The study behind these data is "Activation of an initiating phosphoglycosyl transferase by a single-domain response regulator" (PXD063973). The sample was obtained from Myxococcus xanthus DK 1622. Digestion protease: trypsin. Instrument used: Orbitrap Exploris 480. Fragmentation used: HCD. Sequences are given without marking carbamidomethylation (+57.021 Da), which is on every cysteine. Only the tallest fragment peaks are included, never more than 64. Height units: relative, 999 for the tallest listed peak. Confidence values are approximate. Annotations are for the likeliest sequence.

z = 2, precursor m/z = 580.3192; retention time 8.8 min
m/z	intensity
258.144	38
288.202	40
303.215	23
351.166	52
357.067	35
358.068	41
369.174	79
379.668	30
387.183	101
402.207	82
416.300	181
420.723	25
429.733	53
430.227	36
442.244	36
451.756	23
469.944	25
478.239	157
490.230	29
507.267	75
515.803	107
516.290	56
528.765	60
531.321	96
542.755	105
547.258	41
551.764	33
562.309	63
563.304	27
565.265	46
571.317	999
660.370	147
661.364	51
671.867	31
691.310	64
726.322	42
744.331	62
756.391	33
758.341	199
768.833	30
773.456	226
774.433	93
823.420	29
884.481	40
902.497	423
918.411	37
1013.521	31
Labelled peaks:
- y2, 303.215
- y3, 416.300
- y4, 531.321
- y5, 660.370
- y6, 773.456
- y7, 902.497
- y7++, 451.756
- y8++, 515.803
- b2, 258.144
- b3, 387.183
- b6, 744.331
- b8, 1013.521
- b8++, 507.267
- y7-H2O, 884.481
- b3-H2O, 369.174
- b6-H2O, 726.322
- prec-H2O++, 571.317
Assignment: EKELEDLRK
Reliability: 99%
Modified residues: none; Share of listed intensity explained: 62%; Stretches of unproven order: none